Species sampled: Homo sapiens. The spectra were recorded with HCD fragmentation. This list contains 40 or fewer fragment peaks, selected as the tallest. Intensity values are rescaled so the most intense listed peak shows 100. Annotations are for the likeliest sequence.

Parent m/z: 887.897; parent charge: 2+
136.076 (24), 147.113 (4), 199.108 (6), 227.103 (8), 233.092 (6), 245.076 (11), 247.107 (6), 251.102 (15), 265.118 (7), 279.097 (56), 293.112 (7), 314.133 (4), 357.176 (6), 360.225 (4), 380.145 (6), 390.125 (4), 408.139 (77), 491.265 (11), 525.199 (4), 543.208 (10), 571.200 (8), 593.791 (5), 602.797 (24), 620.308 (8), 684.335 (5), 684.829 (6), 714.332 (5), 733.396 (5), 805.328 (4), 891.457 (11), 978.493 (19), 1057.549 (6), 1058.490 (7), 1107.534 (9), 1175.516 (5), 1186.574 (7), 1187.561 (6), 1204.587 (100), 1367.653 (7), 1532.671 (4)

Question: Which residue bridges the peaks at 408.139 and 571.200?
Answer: Taking the difference yields 163.061, in agreement with tyrosine (Y), residue mass 163.063.

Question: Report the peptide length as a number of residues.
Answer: Number of residues: 15.

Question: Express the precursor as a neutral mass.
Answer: Neutral mass: 1773.779 Da; formula: (m/z − 1.00728) × 2.

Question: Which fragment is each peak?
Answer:
147.11  y1 +K
360.23  y3 +NV
491.27  y4 +M
620.31  y5 +E
733.40  y6 +L
891.46  y8 +GT
978.49  y9 +S
1107.53  y10 +E
1204.59  y11 +P
602.80  y11^2
1367.65  y12 +Y
684.34  y12^2
279.10  b2 +YD
408.14  b3 +E
571.20  b4 +Y
1186.57  y11-H2O
1187.56  y11-NH3
593.79  y11-H2O^2
390.13  b3-H2O
251.10  a2
380.15  a3
543.21  a4
199.11  internal-PE-CO
227.10  internal-PE
245.08  internal-DE
265.12  internal-EY-CO
293.11  internal-EY
314.13  internal-PES
136.08  immonium Y

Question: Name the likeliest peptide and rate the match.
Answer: YDEYPESGTLEMNVK
Reliability: high, 99%
Lower-ranked matches: none

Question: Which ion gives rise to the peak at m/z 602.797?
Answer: The peak at m/z 602.797 belongs to y11^2, i.e. the last 11 residues (PESGTLEMNVK), charge 2+.